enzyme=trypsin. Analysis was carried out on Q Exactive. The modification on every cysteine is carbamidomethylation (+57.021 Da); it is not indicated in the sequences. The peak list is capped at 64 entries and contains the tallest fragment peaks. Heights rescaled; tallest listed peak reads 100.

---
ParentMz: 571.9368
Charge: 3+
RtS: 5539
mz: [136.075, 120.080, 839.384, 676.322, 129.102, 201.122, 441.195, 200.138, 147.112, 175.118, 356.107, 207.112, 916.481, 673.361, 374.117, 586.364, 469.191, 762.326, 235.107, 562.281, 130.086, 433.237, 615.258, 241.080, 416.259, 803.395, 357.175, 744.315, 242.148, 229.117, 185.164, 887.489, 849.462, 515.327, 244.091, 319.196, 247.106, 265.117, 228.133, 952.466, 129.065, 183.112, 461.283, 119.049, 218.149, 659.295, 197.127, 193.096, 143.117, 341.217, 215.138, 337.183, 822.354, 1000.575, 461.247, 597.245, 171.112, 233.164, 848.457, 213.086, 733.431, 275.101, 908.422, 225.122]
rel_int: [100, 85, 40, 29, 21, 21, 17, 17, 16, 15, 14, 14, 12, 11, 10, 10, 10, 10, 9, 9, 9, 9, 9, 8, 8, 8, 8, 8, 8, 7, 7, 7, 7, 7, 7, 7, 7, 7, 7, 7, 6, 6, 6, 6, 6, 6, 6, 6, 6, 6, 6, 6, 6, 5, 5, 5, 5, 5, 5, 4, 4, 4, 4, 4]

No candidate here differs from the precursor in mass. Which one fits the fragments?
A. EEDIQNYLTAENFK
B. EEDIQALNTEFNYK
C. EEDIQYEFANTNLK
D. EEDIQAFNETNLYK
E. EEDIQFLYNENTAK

Choice E, EEDIQFLYNENTAK. Tally of matched b and y ions: 3 for A, 3 for B, 3 for C, 3 for D and 11 for E.

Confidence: 0.99
Fragment assignments:
y1 147.112
y2 218.149
y3 319.196
y4 433.237
y5 562.281
y6 676.322
y7 839.384
y8 952.466
b3 374.117
b5 615.258
b6 762.326
y1-18 129.102
y1-17 130.086
y2-18 200.138
y2-17 201.122
y6-17 659.295
y7-17 822.354
b2-18 241.080
b3-18 356.107
b4-18 469.191
b5-18 597.245
b6-18 744.315
DI internal 229.117
IQ internal 242.148
NE internal 244.091
DIQ internal 357.175
F immonium 120.080
Y immonium 136.075